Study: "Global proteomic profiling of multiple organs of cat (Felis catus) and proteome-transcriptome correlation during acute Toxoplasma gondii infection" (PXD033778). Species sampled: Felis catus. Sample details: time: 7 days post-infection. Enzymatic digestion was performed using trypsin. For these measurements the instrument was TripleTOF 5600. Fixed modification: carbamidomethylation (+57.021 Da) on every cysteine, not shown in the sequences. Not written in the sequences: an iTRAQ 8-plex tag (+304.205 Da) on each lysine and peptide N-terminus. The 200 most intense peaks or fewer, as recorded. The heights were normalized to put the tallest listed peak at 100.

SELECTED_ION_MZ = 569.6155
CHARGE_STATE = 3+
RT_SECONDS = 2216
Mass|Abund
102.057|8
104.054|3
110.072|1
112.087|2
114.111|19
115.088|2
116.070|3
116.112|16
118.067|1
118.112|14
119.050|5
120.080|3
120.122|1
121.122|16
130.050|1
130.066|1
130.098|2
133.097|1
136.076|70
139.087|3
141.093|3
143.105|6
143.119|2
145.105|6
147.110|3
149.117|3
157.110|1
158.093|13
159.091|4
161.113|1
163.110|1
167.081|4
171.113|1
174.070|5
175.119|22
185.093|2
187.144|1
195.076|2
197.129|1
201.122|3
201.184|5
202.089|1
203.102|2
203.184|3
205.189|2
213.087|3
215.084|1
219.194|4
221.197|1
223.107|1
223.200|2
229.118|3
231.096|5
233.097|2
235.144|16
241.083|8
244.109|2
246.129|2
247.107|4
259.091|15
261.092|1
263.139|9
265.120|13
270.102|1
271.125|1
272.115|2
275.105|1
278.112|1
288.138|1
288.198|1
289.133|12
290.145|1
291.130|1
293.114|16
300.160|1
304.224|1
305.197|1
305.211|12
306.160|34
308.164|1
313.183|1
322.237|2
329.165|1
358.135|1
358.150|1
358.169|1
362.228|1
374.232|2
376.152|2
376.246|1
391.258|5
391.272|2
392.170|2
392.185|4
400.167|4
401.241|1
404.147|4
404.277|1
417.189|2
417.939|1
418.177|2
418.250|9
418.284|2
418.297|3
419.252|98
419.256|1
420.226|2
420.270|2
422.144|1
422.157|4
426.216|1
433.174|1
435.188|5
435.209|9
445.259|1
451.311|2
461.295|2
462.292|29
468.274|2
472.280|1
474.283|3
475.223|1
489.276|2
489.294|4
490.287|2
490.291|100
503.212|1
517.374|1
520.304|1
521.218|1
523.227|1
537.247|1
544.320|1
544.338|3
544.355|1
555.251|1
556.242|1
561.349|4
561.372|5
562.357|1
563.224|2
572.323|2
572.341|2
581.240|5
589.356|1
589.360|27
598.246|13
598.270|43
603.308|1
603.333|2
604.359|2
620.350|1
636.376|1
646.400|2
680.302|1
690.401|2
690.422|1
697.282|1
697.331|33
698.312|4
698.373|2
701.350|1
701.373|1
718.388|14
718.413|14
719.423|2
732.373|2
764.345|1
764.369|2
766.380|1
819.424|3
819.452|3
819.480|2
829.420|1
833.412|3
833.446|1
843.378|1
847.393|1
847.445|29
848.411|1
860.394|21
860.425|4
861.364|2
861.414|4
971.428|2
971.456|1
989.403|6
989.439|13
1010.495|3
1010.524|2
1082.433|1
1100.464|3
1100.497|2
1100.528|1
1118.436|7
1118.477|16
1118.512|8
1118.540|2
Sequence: NAVEEYVYEMR
How sure: high, 99%
Formula: C68[13C]7H115N18[15N]O24S
Monoisotopic mass: 1705.8288 Da
Intensity explained: 72%
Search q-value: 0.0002
From protein: Heat shock 70 kDa protein 4 (HSPA4, A0ABI7ZTF3)
Protein positions: 637-647
Peak annotations: 175.119 is y1 | 306.160 is y2 | 435.209 is y3 | 598.270 is y4 | 697.331 is y5 | 860.394 is y6 | 989.439 is y7 | 1118.477 is y8 | 419.252 is b1 | 490.291 is b2 | 589.360 is b3 | 718.413 is b4 | 847.445 is b5 | 1010.524 is b6 | 157.110 is y1-H2O | 158.093 is y1-NH3 | 289.133 is y2-NH3 | 417.189 is y3-H2O | 418.177 is y3-NH3 | 581.240 is y4-NH3 | 680.302 is y5-NH3 | 843.378 is y6-NH3 | 971.428 is y7-H2O | 1100.464 is y8-H2O | 472.280 is b2-H2O | 572.323 is b3-NH3 | 701.373 is b4-NH3 | 829.420 is b5-H2O | 391.258 is a1 | 462.292 is a2 | 561.372 is a3 | 819.452 is a5 | 143.119 is int(AV-CO) | 171.113 is int(AV) | 201.122 is int(VE-CO) | 229.118 is int(VE) | 231.096 is int(EE-CO) | 233.097 is int(EM-CO) | 235.144 is int(YV-CO) | 241.083 is int(EE-H2O) | 259.091 is int(EE) | 261.092 is int(EM) | 263.139 is int(YV) | 265.120 is int(EY-CO) | 275.105 is int(EY-H2O) | 293.114 is int(EY) | 392.185 is int(EYV) | 404.147 is int(EEY-H2O) | 422.157 is int(EEY) | 102.057 is imm E | 104.054 is imm M | 112.087 is imm R-NH3 | 136.076 is imm Y | 305.211 is tag ion | 114.111 is tag reporter | 116.112 is tag reporter | 118.112 is tag reporter | 120.122 is tag reporter | 121.122 is tag reporter